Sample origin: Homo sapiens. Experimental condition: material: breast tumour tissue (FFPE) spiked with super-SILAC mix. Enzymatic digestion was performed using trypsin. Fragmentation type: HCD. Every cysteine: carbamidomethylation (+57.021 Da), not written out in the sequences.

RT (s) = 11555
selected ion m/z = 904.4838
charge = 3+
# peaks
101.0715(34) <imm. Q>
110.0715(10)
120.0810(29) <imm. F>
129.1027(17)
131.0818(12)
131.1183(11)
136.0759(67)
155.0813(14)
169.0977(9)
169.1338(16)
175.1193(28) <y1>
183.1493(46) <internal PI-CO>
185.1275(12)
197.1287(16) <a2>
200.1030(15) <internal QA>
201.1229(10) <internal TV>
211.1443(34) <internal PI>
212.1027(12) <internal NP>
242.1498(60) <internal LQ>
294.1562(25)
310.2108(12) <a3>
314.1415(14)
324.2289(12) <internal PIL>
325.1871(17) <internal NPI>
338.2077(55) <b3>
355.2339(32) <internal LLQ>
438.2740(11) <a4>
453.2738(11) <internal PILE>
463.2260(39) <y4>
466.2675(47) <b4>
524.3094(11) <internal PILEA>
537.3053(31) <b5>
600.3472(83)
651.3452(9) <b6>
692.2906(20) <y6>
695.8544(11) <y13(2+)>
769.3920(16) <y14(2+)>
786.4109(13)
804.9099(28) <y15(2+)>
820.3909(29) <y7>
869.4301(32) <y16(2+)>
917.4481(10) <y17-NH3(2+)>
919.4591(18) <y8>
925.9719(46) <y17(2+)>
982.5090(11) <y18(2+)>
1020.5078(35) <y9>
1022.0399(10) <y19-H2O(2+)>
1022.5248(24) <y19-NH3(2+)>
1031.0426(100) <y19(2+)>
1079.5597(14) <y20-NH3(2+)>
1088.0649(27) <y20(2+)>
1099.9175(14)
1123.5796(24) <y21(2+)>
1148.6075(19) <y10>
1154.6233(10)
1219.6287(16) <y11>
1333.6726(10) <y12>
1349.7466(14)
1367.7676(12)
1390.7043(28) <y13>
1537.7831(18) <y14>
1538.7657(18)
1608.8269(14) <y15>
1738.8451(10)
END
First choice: (pyro)-QLLQANPILEAFGNAKTVKNDNSSR - 99%
Mods: cyclisation to pyroglutamate on the N-terminus | Theoretical neutral mass: 2710.4038 Da | Mass error: +9.5 ppm | Explained intensity: 75% | Cleavages seen: 19 of 24 | Observed mass: 2710.430 Da | Residues whose order the peaks leave open: Q1-L3, N20-D21, N22-S24